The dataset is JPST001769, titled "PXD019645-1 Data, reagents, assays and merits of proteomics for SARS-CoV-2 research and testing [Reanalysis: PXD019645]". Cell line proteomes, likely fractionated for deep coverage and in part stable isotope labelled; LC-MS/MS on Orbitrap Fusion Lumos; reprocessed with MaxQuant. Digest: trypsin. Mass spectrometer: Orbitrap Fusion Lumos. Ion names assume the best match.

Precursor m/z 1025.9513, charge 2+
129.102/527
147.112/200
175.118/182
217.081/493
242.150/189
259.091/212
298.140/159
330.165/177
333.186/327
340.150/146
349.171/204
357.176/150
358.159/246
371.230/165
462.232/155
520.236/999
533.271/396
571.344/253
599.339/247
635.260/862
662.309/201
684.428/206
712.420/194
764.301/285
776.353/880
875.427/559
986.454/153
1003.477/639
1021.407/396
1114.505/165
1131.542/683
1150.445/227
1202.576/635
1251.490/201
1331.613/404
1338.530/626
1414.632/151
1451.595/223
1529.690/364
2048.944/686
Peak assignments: 175.118 = y1+ | 333.186 = y3+ | 462.232 = y4+ | 533.271 = y5+ | 662.309 = y6+ | 776.353 = y7+ | 875.427 = y8+ | 1003.477 = y9+ | 1131.542 = y10+ | 1202.576 = y11+ | 1331.613 = y12+ | 217.081 = b2+ | 330.165 = b3+ | 986.454 = y9-NH3+ | 1114.505 = y10-NH3+ | 1529.690 = y14-CH4SO+ | 242.150 = internal-LQ | 357.176 = internal-LQD
Possible peptides:
- SELQDM[Oxidation]EAQQVNEAESAR (prob. 99%)
Elemental formula: C80H131N25O36S | Precursor mass error: -1.4 ppm | Matched intensity: 48% | Backbone bonds with an ion: 13 of 17 | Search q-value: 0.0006 | Measured neutral mass: 2049.888 Da